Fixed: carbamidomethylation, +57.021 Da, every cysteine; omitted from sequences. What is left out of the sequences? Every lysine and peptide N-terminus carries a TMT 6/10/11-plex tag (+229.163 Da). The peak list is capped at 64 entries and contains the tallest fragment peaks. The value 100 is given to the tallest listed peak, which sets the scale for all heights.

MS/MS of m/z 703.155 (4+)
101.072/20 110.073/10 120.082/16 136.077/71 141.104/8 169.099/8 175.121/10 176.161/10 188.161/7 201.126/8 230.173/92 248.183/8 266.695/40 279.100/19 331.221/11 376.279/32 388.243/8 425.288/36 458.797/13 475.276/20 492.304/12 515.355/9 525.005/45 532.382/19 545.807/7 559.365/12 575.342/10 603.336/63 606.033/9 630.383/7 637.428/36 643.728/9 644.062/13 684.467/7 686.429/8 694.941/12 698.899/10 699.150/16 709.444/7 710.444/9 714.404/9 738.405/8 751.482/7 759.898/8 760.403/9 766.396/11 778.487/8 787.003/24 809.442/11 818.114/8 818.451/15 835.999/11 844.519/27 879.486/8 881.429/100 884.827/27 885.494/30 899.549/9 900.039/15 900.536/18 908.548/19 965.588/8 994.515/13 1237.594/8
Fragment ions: b6 = 881.429; intact tag = 230.173; imm Y = 136.077; b4 = 603.336; y10+++ = 525.005; y2++ = 266.695; y7++ = 637.428; y7+++ = 425.288; y1 = 376.279; y11++ = 844.519; y10++ = 787.003; b3 = 475.276; imm Q = 101.072; y2 = 532.382; internal-YD = 279.100; y12++ = 908.548; y12-NH3++ isotope = 900.536; parent-NH3++++ isotope = 699.150; y12-NH3++ = 900.039; y6++ = 458.797; b7 = 994.515; y13+++ isotope = 644.062; y8++ = 694.941; b5 = 766.396; b1 = 331.221; y11-NH3++ = 835.999; parent-NH3++++ = 698.899; a4 = 575.342; y12+++ = 606.033; y13+++ = 643.728; y2-NH3 = 515.355; b2 = 388.243; b9 = 1237.594; y10-NH3++ = 778.487; y8-NH3++ = 686.429; a5 = 738.405; y3-NH3 = 630.383; y9++ = 751.482
Interpretation: TGSQYDIQDAIDKGLVDRK
Match probability: 0.99
Molecular formula: C114[13C]12H208N29[15N]3O39 | Monoisotopic mass: 2808.5590 Da | Share of listed intensity explained: 76% | Precursor neutral mass: 2808.591 Da | Order not shown by the fragments: G14-D17

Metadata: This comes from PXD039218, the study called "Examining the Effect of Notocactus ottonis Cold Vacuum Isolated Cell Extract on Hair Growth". The peptides result from digestion with trypsin. For these measurements the instrument was Q Exactive and fragmentation was done by HCD.